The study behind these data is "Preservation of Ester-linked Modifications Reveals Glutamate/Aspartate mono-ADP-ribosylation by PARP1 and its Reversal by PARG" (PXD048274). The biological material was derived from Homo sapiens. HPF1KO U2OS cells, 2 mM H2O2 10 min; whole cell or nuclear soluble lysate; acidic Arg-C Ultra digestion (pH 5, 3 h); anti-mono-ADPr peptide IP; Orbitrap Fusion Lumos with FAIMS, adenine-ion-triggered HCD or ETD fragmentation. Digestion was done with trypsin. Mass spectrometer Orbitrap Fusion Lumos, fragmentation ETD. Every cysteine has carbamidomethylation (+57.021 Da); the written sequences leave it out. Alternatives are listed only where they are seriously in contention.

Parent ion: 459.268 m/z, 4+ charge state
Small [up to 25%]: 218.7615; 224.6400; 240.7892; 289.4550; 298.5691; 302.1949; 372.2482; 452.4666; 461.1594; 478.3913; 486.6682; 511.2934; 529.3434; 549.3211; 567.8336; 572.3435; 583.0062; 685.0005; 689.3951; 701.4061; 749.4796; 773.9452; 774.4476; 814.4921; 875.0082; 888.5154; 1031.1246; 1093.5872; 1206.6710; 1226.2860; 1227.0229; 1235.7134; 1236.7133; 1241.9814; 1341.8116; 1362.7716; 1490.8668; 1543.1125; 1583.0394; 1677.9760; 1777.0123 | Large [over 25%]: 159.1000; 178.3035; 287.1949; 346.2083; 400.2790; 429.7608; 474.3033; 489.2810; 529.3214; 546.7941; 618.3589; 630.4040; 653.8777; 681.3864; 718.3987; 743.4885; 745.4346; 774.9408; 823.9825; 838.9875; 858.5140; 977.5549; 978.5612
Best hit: ATVGKRLDYITAEIKR
Certainty: confident
Mods: none; Molecular formula: C81H140N24O24; Calculated mass: 1833.0472 Da; Bond coverage: 15 of 15; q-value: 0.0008; From protein: Prefoldin subunit 6 (PFDN6, O15212); Residues: 74-89; Observed mass: 1833.043 Da; Order not fixed by the main ion series: none
Peak labels:
159.1000: z1
287.1949: z2
400.2790: z3
529.3214: z4
701.4061: z6
814.4921: z7
977.5549: z8
489.2810: z8^2
546.7941: z9^2
681.3864: z11^2
745.4346: z12^2
773.9452: z13^2
549.3211: z14^3
583.0062: z15^3
346.2083: c4
474.3033: c5
630.4040: c6
743.4885: c7
372.2482: c7^2
858.5140: c8
429.7608: c8^2
511.2934: c9^2
567.8336: c10^2
1235.7134: c11
618.3589: c11^2
653.8777: c12^2
718.3987: c13^2
774.9408: c14^2
838.9875: c15^2
978.5612: z8+H
1093.5872: z9+H
1206.6710: z10+H
1362.7716: z11+H
1490.8668: z12+H
774.4476: z13^2 isotope